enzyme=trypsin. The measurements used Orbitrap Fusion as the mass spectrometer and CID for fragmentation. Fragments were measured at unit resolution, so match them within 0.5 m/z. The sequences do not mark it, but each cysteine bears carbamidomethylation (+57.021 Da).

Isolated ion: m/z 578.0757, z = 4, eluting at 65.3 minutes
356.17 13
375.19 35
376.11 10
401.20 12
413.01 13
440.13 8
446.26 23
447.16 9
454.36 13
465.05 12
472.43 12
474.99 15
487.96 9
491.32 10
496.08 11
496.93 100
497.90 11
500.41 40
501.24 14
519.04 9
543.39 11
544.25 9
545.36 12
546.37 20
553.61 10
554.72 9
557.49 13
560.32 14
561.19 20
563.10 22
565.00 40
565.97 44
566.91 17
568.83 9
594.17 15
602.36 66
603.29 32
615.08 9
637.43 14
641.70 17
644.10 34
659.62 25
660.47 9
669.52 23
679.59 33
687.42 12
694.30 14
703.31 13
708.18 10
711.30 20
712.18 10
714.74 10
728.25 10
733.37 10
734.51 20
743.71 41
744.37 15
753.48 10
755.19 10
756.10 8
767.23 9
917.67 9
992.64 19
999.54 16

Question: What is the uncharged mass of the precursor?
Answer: 2308.274 Da, i.e. (m/z − 1.00728) × 4.

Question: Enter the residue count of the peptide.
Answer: Peptide length = 22 residues.

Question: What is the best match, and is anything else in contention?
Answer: STVLPGTVHNVVIPALEQYSGK (99%)

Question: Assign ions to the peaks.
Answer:
401.20,b4
454.36,y4
496.93,y9++
553.61,b11++ or y10++
659.62,b13++
711.30,y6
712.18,y6 isotope
743.71,b15++
992.64,y9

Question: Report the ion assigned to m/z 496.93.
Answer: The peak at m/z 496.93 is y9++: the last 9 residues (PALEQYSGK), charge 2+.

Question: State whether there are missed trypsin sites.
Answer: None present.